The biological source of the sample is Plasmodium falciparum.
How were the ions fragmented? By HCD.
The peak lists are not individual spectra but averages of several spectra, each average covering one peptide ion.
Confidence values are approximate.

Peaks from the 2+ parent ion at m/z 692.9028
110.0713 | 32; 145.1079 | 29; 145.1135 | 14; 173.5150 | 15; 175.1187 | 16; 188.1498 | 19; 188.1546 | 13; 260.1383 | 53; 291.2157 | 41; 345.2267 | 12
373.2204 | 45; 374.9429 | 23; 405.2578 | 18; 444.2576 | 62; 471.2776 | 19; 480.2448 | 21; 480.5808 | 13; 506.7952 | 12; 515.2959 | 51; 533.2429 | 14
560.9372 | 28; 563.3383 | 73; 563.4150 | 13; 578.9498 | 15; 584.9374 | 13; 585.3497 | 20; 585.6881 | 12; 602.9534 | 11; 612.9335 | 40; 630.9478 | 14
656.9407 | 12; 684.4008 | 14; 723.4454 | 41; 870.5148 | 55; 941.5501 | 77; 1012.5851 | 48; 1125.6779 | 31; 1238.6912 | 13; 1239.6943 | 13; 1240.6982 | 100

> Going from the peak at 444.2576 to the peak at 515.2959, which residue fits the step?
Gap 71.0383: alanine (A), residue mass 71.0371.

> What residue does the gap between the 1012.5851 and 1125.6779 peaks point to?
Observed difference: 113.0928. Matching residue: leucine or isoleucine (L/I). Residue mass: 113.0841.

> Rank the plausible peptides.
(itraq4)-DLAAFC(cam)K(itraq4)K(itraq4) (99%)

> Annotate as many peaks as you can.
291.2157 y1, 563.4150 y2, 723.4454 y3, 870.5148 y4, 941.5501 y5, 471.2776 y5(2+), 1012.5851 y6, 506.7952 y6(2+), 1125.6779 y7, 563.3383 y7(2+), 260.1383 b1, 373.2204 b2, 444.2576 b3, 515.2959 b4, 345.2267 a2, 684.4008 precursor-NH3(2+), 145.1079 whole tag